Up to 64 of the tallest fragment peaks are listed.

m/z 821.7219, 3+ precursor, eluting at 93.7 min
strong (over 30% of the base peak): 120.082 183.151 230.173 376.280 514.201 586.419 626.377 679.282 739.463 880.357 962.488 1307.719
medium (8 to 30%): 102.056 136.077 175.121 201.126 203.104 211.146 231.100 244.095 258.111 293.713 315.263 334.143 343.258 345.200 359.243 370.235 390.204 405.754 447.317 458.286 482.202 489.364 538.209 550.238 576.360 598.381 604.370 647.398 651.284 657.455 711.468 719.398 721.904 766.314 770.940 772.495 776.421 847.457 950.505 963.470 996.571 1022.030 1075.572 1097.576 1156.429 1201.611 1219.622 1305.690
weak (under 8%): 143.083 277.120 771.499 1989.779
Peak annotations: 175.121 is y1 +R; 359.243 is y3 +AL; 950.505 is y8; 1097.576 is y9 +F; 1307.719 is y11 +PL; 390.204 is b1 +[+229.1629]-C[+57.0215]; 550.238 is b2 +C[+57.0215]; 679.282 is b3 +E; 766.314 is b4 +S; 880.357 is b5 +N; 1156.429 is b7 +M[+15.9949]E; 651.284 is a3; 334.143 is internal-FEG; 102.056 is Imm-E; 120.082 is Imm-F; 136.077 is Imm-Y; 230.173 is intact tag
Leading candidate: [+229.1629]-C[+57.0215]C[+57.0215]ESNM[+15.9949]EPLFEGYIEALR, very high
Modifications: a TMT 6/10/11-plex tag on the N-terminus, carbamidomethylation on C1, carbamidomethylation on C2 and oxidation on M6
Formula: C102[13C]4H164N25[15N]O35S3
Error: +13.0 ppm
Cleavages seen: 10 of 17
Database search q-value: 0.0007
Observed mass: 2462.144 Da

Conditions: Conditions of this sample: organism: Mus musculus; material: skin; treatment: vehicle (propylene glycol, ethanol, water); time: 1 week; fraction: 4. Peptides were produced with trypsin as the protease. For these measurements the instrument was Q Exactive and fragmentation was done by HCD.